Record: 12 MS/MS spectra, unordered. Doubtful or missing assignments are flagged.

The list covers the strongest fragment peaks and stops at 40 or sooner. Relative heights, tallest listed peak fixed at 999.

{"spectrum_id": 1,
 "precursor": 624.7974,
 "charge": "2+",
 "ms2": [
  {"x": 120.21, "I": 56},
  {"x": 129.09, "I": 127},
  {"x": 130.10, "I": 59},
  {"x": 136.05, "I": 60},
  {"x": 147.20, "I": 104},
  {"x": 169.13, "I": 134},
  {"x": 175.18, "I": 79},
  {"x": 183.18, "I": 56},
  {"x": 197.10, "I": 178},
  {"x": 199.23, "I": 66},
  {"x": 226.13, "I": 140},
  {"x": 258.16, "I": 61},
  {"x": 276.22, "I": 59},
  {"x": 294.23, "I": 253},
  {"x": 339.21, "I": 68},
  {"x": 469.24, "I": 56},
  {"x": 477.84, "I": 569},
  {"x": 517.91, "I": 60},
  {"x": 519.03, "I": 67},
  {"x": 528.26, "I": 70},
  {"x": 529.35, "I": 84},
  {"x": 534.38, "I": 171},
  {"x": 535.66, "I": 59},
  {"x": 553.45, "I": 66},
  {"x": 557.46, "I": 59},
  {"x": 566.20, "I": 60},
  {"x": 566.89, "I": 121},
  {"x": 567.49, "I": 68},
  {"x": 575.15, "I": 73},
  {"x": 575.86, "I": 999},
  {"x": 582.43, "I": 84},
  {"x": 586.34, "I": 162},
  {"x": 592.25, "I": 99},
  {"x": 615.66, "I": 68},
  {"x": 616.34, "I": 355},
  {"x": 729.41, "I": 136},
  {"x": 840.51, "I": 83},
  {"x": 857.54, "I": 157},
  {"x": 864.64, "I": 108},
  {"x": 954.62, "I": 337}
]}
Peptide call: T[+79.9663]LPQLPNEEK (99%)
PTMs: phosphorylation on T1
Order not shown by the fragments: P6-E8
Peak assignments: y1-H2O at 129.09, y1 at 147.20, b2-H3PO4 at 197.10, y2-H2O at 258.16, y2 at 276.22, b3-H3PO4 at 294.23, y8++ at 477.84, y9++ at 534.38, precursor-H3PO4++ at 575.86, y5 at 616.34, y6 at 729.41, y7-NH3 at 840.51, y7 at 857.54, y8 at 954.62

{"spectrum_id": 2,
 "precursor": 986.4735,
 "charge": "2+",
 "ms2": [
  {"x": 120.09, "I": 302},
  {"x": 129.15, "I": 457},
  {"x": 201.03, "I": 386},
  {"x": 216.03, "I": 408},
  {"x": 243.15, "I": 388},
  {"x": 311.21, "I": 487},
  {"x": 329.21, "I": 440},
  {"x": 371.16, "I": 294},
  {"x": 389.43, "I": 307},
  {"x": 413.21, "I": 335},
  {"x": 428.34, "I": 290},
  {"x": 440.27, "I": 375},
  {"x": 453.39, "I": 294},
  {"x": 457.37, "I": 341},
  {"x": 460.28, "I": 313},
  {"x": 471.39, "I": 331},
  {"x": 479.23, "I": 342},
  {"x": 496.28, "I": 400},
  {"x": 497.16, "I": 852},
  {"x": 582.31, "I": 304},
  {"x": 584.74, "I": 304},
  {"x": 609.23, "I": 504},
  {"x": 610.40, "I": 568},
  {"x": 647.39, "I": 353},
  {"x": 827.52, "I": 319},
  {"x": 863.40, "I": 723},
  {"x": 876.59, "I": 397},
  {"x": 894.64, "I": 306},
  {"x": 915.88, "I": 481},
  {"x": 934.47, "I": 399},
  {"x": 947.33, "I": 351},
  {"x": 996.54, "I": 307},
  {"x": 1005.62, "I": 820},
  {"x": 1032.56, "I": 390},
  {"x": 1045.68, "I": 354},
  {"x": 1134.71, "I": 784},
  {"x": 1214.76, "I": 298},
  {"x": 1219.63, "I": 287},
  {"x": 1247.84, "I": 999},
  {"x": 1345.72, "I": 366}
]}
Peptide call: QSIQGILEAAFS[+79.9663]EELTR (95%)
PTMs: phosphorylation on S12
Order not shown by the fragments: Q1-S2, G5-I6, L7-A9, A10-S12, L15-R17
Peak assignments: imm. F at 120.09, b2 at 216.03, b3-H2O at 311.21, b3 at 329.21, y3-H2O at 371.16, y3 at 389.43, b4-NH3 at 440.27, b4 at 457.37, b5-H2O at 496.28, b6-NH3 at 610.40, y5 at 647.39, y7-H3PO4 at 863.40, y8-H3PO4 at 934.47, y9-H3PO4 at 1005.62, y8 at 1032.56, y10-H3PO4 at 1134.71, y11 at 1345.72

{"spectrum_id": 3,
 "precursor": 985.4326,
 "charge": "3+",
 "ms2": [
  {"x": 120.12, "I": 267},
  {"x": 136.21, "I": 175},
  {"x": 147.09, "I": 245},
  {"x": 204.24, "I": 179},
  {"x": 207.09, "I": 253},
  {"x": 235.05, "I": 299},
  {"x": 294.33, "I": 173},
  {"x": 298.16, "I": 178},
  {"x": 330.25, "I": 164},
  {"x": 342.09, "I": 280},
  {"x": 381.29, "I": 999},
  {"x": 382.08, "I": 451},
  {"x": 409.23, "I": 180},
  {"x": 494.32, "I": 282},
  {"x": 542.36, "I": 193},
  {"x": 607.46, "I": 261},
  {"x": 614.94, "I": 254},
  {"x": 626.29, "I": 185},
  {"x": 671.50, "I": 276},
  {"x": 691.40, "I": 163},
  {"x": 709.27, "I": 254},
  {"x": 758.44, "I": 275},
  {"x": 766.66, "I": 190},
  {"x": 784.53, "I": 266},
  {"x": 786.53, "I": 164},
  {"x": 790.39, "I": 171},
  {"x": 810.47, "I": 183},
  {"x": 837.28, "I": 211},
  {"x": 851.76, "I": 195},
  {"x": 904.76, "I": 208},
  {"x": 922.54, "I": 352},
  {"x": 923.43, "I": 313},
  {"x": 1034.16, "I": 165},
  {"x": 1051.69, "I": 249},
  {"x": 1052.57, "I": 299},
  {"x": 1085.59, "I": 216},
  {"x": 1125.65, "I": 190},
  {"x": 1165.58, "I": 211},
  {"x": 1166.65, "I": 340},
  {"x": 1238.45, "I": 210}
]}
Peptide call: M[+15.9949]SFPETVDEILDVS[+79.9663]EDEGEELISFK (99%)
PTMs: oxidation on M1 and phosphorylation on S14
Order not shown by the fragments: M1-S2, F3-T6, V7-E9, L11-E15, G18-E20
Peak assignments: imm. F at 120.12, y1 at 147.09, a2 at 207.09, b2 at 235.05, y2 at 294.33, y3 at 381.29, y4 at 494.32, y5 at 607.46, b6-H2O at 691.40, b6 at 709.27, y8 at 922.54, y9 at 1051.69, b9 at 1052.57, b20-H3PO4++ at 1125.65, b10 at 1165.58, y10 at 1166.65

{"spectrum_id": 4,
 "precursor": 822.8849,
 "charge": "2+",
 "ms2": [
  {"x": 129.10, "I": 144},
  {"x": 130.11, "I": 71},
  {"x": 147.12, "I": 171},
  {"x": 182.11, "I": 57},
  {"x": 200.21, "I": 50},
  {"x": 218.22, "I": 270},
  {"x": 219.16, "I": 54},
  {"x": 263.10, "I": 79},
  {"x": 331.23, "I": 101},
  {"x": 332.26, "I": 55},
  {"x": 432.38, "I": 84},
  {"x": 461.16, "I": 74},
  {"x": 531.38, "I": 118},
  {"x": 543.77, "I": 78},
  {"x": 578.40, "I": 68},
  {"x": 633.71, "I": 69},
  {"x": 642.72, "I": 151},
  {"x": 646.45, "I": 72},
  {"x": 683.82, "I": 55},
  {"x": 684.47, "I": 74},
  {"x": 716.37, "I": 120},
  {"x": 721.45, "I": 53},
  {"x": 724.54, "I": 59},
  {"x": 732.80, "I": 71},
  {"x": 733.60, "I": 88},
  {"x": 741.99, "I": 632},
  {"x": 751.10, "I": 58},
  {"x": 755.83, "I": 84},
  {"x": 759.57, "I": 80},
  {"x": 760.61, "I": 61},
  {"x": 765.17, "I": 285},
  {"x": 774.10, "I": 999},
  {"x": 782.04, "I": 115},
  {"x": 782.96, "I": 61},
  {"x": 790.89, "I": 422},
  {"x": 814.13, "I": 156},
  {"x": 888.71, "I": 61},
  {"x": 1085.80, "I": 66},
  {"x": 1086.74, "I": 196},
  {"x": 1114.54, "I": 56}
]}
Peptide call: no reliable match

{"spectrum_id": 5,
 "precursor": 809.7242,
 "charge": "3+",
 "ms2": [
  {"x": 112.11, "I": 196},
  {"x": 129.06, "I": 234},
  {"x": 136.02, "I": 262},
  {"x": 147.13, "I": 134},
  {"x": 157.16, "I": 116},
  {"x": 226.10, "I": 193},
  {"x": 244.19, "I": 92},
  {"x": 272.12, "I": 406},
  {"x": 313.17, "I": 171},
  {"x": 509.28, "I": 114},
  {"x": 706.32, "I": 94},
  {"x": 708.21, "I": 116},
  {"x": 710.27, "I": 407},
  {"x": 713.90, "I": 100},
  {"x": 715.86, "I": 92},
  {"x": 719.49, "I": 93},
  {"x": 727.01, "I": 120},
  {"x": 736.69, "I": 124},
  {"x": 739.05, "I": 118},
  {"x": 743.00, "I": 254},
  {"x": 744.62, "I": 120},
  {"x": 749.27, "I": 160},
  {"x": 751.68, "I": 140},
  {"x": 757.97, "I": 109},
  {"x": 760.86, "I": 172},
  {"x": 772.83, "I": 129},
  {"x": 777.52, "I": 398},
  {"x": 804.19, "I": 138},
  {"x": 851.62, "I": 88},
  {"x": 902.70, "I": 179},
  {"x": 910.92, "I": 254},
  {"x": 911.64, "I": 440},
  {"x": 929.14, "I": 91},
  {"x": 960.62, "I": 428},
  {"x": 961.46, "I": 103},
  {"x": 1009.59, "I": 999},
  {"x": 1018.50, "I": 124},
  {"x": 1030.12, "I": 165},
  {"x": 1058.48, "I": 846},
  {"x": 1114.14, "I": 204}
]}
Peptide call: unidentified

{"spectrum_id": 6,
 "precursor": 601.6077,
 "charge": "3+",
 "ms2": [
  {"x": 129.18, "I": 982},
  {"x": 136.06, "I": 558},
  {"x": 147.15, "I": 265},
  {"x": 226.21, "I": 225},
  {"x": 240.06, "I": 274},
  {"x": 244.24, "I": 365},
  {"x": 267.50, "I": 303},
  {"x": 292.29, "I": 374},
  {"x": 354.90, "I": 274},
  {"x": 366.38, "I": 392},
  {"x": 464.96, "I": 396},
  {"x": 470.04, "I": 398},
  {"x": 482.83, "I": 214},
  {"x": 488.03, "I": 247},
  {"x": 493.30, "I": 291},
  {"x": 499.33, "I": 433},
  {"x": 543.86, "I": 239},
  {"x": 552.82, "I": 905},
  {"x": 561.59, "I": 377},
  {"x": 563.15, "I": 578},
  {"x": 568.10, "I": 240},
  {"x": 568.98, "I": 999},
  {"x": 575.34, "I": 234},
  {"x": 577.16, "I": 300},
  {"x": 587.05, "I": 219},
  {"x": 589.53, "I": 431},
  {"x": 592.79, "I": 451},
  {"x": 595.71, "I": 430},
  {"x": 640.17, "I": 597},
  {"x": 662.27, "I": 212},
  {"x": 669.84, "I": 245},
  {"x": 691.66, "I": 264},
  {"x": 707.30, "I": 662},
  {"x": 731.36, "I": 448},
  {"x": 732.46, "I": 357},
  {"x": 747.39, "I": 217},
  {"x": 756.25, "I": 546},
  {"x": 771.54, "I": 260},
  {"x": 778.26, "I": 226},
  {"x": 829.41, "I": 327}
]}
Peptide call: YKEIEHSSPPSHS[+79.9663]PK (90%); alternatively YKEIEHSSPPS[+79.9663]HSPK (5%)
Positional isomers that this scan does not fully resolve.
PTMs: phosphorylation on S13
Order not shown by the fragments: Y1-K2, I4-S8, P9-S13
Peak assignments (first sequence): y1-H2O at 129.18, imm. Y at 136.06, y1 at 147.15, y2 at 244.24, b2 at 292.29, b8++ at 488.03, y9-H2O++ at 493.30, precursor-H3PO4+++ at 568.98, precursor-H2O+++ at 595.71, y12++ at 691.66, y13-H2O++ at 747.39, y13++ at 756.25, b13-H2O++ or y14-H3PO4++ at 771.54, y7 at 829.41

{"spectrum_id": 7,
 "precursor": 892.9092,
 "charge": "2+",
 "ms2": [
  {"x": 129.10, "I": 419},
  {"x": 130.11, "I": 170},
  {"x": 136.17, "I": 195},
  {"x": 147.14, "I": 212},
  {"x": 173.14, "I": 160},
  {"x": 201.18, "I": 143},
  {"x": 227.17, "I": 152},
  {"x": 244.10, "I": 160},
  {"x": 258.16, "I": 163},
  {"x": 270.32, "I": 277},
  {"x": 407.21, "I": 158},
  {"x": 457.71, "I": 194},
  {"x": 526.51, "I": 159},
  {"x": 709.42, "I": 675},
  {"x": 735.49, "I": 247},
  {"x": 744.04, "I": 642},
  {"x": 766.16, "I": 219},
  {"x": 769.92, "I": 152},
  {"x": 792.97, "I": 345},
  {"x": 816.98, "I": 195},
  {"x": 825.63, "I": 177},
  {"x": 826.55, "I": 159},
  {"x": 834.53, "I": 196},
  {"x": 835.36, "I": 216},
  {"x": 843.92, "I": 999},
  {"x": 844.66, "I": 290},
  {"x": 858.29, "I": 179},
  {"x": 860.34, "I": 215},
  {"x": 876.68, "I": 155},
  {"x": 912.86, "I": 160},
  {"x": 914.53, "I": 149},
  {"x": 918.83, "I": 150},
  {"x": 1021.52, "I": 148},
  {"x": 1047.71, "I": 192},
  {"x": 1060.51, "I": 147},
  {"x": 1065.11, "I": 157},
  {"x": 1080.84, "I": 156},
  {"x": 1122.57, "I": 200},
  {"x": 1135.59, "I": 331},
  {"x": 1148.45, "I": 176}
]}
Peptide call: no reliable match

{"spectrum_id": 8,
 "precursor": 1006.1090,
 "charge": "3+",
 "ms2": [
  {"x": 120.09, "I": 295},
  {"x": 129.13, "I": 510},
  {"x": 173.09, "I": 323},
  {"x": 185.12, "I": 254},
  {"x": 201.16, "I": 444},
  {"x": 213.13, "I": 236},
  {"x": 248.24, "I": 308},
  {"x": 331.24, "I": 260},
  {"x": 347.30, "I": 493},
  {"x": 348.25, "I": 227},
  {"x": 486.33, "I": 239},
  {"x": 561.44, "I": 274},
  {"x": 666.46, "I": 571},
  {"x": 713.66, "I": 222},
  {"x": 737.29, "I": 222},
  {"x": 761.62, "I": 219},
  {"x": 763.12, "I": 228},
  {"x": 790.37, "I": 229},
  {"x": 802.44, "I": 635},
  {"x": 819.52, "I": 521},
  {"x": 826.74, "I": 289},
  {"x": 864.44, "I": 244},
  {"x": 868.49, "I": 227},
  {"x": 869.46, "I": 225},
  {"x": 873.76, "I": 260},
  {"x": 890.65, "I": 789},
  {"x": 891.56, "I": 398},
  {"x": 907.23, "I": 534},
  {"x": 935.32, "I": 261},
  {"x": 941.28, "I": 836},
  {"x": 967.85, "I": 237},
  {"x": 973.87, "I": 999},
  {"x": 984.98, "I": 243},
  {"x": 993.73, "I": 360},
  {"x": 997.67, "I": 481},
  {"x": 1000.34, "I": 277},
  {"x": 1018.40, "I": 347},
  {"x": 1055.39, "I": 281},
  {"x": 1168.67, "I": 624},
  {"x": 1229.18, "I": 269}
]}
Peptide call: unassigned

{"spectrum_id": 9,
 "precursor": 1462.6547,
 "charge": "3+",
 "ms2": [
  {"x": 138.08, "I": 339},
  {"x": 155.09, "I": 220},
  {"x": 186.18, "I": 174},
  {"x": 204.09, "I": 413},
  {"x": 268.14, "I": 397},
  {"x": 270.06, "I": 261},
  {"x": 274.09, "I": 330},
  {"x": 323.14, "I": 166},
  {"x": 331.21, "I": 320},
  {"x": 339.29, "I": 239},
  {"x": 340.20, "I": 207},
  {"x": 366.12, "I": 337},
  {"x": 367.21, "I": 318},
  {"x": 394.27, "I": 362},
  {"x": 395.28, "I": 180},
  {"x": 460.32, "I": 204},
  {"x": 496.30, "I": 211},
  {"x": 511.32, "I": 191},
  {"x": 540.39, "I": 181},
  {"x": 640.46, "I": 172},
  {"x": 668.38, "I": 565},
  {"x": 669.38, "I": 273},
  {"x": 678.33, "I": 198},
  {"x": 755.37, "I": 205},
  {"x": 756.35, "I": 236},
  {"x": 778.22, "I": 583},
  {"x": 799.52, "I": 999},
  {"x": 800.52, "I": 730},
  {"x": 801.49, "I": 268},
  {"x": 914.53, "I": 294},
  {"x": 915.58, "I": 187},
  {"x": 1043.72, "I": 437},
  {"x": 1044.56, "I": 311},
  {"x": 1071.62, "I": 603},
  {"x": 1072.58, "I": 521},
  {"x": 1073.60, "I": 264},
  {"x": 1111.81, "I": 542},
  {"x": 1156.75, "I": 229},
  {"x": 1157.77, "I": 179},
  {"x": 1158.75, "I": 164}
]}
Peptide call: no confident match

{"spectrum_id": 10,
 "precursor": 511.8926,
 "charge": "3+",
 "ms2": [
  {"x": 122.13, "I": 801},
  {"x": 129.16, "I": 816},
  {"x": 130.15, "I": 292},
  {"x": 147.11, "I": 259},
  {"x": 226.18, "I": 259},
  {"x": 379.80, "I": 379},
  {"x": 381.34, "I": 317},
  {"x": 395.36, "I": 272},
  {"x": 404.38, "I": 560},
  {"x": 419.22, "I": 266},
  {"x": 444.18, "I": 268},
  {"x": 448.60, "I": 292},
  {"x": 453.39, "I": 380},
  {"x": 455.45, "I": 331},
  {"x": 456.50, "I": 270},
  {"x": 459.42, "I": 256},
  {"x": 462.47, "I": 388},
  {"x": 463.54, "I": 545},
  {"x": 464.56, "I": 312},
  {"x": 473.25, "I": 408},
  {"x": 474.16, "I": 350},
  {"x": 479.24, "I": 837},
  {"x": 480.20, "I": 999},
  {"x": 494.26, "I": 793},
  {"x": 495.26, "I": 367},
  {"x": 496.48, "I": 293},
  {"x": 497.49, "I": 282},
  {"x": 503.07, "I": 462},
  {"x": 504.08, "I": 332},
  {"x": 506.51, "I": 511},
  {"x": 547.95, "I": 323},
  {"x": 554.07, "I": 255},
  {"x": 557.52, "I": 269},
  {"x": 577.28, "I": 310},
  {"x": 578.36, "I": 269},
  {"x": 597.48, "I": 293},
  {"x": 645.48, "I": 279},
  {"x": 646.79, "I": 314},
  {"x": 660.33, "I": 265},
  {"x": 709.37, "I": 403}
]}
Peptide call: SRS[+79.9663]PSTESQLM[+15.9949]SK (45%); alternatively S[+79.9663]RSPSTESQLM[+15.9949]SK (30%); alternatively SRSPS[+79.9663]TESQLM[+15.9949]SK (15%); alternatively SRSPST[+79.9663]ESQLM[+15.9949]SK (5%)
Positional isomers that this scan does not fully resolve.
Peak assignments (first sequence): y1-H2O at 129.16, y1 at 147.11, b2-H2O at 226.18, y3 at 381.34, precursor-H3PO4+++ at 479.24, y4 at 494.26, b10++ at 577.28, b12-H3PO4++ at 645.48, y6 at 709.37

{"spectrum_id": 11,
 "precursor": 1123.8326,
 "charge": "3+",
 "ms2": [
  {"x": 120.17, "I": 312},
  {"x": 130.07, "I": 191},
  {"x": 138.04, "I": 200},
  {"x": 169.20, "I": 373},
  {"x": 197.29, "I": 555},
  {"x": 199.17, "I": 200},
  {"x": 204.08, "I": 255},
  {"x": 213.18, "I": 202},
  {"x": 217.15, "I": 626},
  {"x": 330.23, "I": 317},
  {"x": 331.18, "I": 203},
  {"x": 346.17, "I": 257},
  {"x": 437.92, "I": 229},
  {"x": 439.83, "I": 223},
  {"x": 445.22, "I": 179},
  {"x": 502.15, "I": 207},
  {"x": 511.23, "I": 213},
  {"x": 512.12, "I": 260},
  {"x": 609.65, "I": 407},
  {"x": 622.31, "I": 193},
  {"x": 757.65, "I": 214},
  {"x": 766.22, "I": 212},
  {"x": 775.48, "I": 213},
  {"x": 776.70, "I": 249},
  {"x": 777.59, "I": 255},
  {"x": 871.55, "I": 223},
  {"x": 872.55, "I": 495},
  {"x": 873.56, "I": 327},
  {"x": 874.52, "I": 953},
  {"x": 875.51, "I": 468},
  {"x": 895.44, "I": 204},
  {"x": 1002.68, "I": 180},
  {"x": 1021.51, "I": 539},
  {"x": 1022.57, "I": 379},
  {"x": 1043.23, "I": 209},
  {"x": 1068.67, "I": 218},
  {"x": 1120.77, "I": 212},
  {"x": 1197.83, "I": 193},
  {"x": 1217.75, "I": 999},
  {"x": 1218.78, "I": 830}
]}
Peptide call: unknown

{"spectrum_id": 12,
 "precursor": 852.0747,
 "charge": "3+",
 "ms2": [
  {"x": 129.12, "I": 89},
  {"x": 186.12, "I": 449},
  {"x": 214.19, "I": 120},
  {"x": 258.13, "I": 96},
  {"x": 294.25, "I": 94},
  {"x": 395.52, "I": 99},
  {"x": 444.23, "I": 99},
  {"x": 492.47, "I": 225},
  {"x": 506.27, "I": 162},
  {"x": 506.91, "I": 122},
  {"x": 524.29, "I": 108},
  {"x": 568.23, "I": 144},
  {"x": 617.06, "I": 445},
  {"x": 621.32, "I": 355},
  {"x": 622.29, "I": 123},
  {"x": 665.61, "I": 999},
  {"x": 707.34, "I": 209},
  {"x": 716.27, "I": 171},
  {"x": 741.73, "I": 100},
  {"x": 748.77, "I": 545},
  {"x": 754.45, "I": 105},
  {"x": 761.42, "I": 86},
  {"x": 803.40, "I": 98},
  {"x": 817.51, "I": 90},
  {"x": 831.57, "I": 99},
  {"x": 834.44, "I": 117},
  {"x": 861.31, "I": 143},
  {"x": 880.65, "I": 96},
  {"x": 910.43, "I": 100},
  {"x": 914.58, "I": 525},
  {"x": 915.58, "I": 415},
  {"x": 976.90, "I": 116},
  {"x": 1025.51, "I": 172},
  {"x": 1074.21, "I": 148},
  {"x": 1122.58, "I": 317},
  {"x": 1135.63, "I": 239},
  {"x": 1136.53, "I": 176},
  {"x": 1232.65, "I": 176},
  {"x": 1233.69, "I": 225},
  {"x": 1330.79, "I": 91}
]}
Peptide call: unknown

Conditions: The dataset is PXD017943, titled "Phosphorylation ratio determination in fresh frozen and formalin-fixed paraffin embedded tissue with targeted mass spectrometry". The sample derives from Homo sapiens. Mass spectrometer: Orbitrap Fusion Lumos. Fragments were measured at unit resolution, so match them within 0.5 m/z.